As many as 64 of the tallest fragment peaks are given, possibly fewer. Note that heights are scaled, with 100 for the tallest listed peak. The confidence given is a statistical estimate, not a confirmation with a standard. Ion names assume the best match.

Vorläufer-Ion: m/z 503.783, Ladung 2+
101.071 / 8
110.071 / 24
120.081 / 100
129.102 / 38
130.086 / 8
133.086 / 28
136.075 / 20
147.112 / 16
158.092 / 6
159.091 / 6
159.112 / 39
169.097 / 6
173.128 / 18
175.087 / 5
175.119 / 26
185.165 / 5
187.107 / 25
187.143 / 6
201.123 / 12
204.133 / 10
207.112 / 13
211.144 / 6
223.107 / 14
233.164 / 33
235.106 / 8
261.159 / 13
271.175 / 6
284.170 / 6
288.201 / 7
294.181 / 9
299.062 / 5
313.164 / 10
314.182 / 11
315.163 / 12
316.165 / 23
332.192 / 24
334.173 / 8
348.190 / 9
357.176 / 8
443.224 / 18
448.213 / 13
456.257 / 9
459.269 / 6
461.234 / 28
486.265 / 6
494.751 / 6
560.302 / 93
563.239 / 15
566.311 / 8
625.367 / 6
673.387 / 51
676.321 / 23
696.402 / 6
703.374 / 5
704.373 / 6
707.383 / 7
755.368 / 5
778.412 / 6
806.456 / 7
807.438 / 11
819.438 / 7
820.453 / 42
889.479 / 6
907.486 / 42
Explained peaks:
- y1, 147.112
- y2, 204.133
- y3, 332.192
- y4, 461.234
- y5, 560.302
- y6, 673.387
- y7, 820.453
- y8, 907.486
- b2, 187.107
- b3, 334.173
- y1-H2O, 129.102
- y1-NH3, 130.086
- y3-H2O, 314.182
- y3-NH3, 315.163
- y4-H2O, 443.224
- y8-H2O, 889.479
- b2-H2O, 169.097
- b3-H2O, 316.165
- a2, 159.112
- int(SF-CO), 207.112
- int(FI-CO), 233.164
- int(SF), 235.106
- int(FI), 261.159
- int(SFI), 348.190
- int(VEQ), 357.176
- imm. Q, 101.071
- imm. F, 120.081
Interpretation: VSFIVEQGK, 0.99
Elemental formula: C46H75N11O14; Share of listed intensity explained: 65%; Backbone bonds with an ion: 8 of 8; From protein: Cold shock protein CspV (cspV, Q9KL16); Species: Vibrio cholerae; Precursor neutral mass: 1005.551 Da; Residues whose order the peaks leave open: none

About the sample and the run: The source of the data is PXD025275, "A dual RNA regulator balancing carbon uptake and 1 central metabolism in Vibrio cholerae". Sample species: Vibrio cholerae O1 biovar El Tor str. N16961. The protease here was trypsin. These are HCD spectra acquired on Q Exactive Plus.